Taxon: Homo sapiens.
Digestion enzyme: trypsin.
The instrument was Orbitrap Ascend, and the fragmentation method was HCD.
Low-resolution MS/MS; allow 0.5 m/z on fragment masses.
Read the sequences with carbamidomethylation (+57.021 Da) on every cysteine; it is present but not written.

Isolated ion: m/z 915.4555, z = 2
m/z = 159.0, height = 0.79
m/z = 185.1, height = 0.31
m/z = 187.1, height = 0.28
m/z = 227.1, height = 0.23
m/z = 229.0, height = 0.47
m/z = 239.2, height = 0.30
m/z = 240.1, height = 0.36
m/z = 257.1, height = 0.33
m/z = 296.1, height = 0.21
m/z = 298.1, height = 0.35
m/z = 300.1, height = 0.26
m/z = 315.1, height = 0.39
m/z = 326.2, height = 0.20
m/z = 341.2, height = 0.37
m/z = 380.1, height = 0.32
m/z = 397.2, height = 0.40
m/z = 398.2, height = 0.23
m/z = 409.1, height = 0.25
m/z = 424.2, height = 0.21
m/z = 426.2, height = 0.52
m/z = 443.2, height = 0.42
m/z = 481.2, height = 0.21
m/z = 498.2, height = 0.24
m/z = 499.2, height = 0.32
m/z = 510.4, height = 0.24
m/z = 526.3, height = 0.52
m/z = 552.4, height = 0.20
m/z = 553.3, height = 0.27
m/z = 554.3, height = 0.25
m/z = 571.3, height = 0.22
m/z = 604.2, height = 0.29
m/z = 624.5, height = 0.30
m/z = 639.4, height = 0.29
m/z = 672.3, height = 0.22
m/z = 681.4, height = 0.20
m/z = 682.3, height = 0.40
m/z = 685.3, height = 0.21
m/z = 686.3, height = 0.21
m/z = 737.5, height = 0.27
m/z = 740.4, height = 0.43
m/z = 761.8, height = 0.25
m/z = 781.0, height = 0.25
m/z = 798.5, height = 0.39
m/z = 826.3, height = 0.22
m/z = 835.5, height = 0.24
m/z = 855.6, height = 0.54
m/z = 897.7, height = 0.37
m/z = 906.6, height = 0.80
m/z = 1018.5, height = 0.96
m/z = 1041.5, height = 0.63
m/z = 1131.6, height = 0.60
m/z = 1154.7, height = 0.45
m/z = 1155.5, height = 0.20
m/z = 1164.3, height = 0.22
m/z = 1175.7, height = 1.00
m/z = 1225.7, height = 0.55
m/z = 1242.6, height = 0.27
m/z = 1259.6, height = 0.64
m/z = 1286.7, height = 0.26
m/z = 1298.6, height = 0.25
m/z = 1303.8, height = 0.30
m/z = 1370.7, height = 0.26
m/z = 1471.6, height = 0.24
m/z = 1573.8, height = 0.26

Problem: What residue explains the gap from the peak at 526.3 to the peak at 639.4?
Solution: The gap equals 113.1 and corresponds to leucine or isoleucine (L/I), which has a residue mass of 113.1.

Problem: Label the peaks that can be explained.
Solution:
mz,ion
341.2,y2 +WK[Label:13C(6)15N(2)]
526.3,y4 +NA
639.4,y5 +L
740.4,y6 +T
855.6,y7 +D
1018.5,y8 +Y
1131.6,y9 +L
1259.6,y10 +Q
1573.8,y12 +WQ
257.1,b2 +QQ
443.2,b3 +W
571.3,b4 +Q
1242.6,y10-NH3
1370.7,y11-NH3
685.3,y11-H2O^2
239.2,b2-H2O
240.1,b2-NH3
426.2,b3-NH3
553.3,b4-H2O
681.4,b5-H2O
682.3,b5-NH3
1286.7,b10-H2O
229.0,a2
906.6,parent-H2O^2
159.0,immonium W

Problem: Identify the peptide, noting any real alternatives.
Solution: QQWQQLYDTLNAWK[Label:13C(6)15N(2)] [0.99]